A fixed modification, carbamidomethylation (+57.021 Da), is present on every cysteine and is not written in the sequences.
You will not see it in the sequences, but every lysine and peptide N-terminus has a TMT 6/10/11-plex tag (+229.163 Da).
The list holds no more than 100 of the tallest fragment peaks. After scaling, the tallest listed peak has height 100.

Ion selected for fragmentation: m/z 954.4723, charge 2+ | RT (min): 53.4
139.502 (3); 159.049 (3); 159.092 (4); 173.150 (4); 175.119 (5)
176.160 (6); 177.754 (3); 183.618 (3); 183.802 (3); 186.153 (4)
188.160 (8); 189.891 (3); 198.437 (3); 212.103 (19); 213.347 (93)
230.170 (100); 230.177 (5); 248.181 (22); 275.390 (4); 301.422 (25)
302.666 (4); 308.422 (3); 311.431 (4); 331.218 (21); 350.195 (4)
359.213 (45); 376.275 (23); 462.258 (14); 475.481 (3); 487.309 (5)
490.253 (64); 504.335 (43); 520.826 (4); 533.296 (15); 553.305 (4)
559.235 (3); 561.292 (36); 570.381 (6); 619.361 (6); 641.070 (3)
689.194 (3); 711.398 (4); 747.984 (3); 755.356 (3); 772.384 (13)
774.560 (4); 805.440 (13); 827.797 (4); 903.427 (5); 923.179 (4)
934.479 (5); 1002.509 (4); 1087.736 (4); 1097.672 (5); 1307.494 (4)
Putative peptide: EMAPNMAEWDQK (prob. 99%)
PTMs: only the fixed ones; Monoisotopic mass: 1906.9323 Da; Precursor mass error: -1.2 ppm; Intensity explained: 61%; Bonds covered: 10 of 11; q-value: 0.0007; Organism: Mus musculus; Residues whose order the peaks leave open: P4-N5
Assignments: 159.092 immonium W, 212.103 PN internal, 230.170 intact tag, 331.218 a1, 359.213 b1, 376.275 y1, 462.258 a2, 487.309 y2-NH3, 490.253 b2, 504.335 y2, 533.296 a3, 561.292 b3, 619.361 y3, 755.356 b5-NH3, 772.384 b5, 805.440 y4, 903.427 b6, 934.479 y5

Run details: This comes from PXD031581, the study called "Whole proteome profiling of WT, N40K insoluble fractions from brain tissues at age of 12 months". The biological material was derived from Mus musculus. Sample conditions: run type: fraction series; material: hippocampus; time: 12 months of age; extract: RIPA-insoluble fraction (8 M urea, 2% SDS); tmt mix: wild type and N40K transgenic; fraction: 36. Digested with trypsin. Peptides were fragmented with HCD and the spectra were recorded on Q Exactive HF.